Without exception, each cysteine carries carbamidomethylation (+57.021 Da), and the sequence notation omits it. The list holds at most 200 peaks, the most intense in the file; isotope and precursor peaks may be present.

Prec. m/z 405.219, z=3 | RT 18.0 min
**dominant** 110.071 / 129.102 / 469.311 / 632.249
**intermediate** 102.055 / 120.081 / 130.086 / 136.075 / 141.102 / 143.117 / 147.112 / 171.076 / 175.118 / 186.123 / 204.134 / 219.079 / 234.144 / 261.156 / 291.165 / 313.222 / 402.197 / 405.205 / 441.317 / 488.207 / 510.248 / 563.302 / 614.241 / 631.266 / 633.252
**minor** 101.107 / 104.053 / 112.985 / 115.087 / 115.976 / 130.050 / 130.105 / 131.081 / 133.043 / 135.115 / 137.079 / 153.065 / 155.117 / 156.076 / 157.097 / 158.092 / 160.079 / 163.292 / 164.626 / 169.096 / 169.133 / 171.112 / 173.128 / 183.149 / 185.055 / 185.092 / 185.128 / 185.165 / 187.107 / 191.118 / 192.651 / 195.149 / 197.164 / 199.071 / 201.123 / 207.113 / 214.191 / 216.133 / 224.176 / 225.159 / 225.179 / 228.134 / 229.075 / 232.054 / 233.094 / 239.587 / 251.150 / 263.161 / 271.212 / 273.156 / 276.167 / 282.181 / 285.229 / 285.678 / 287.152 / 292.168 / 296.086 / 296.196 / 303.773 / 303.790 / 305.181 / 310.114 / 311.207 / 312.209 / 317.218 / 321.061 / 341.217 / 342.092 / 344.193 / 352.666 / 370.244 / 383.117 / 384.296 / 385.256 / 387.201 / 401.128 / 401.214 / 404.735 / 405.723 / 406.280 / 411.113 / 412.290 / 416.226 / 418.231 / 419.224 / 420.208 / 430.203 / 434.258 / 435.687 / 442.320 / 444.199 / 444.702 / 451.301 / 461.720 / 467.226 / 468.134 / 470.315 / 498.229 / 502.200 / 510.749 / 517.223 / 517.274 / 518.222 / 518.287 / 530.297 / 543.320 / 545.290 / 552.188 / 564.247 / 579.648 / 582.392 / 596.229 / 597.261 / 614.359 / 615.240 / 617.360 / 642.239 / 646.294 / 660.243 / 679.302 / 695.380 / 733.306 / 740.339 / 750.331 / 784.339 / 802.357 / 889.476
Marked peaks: 101.107 a1, 102.055 E immonium, 129.102 y1-H2O, 130.086 y1-NH3, 130.105 y1-H2O 13C, 147.112 y1, 186.123 y2-H2O, 187.107 y2-NH3, 204.134 y2, 214.191 a2, 224.176 b2-H2O, 225.159 b2-NH3, 228.134 internal AVG, 273.156 y3-H2O, 285.229 a3, 291.165 y3, 292.168 y3 13C, 296.196 b3-NH3, 313.222 b3, 341.217 internal IAVG, 342.092 internal DN(-17.03)E, 384.296 a4, 402.197 y4-H2O, 412.290 b4, 420.208 y4, 441.317 a5, 442.320 a5 13C, 451.301 b5-H2O, 469.311 b5, 470.315 b5 13C, 517.223 y5, 518.222 y5 13C, 582.392 b6, 614.241 y6-H2O, 615.240 y6-H2O 13C, 632.249 y6, 633.252 y6 13C, 784.339 y8-H2O, 802.357 y8
Peptide call: KIAVGIDN(-17.03)ESGK
ID confidence: leaning
Alternatives: none found
Observed mass: 1212.635 Da

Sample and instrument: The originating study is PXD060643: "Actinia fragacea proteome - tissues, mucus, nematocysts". Derived from Actinia fragacea. Experimental condition: extract: SDT buffer protein extract, trypsin digest. Digestion protease: trypsin. Measured on Q Exactive HF (HCD).